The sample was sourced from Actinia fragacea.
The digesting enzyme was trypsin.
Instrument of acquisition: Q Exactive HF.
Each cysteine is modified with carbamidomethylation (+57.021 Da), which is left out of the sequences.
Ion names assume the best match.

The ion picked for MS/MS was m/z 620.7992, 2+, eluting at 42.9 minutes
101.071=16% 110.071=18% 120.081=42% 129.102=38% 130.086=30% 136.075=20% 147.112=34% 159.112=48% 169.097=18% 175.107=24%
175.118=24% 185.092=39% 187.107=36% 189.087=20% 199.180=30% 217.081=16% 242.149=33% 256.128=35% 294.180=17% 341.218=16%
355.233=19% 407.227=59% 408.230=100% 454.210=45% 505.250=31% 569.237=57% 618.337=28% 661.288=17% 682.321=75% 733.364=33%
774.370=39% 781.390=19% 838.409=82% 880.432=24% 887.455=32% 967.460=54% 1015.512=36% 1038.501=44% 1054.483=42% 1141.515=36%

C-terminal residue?
Lysine, written K.

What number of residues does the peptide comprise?
11 residues long.

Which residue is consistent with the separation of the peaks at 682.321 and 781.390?
The gap amounts to 99.069; the matching residue is valine (V) at residue mass 99.068.

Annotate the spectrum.
838.41 = y7, 682.32 = y5, 569.24 = y4, 967.46 = y8, 159.11 = a2, 454.21 = y3, 120.08 = immonium F, 1054.48 = y9, 129.10 = y1-H2O, 1141.52 = y10, 187.11 = b2, 256.13 = b3-H2O, 147.11 = y1, 130.09 = y1-NH3, 189.09 = SE-CO internal, 781.39 = y6, 169.10 = b2-H2O, 294.18 = y2, 217.08 = SE internal

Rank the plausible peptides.
1) VSSEGVIDCFK: 99%
Probable co-eluting peptide: IIQILQDNER (2+), giving 175.12 = y1, 355.23 = b3, 661.29 = y5, 774.37 = y6, 887.46 = y7, 1015.51 = y8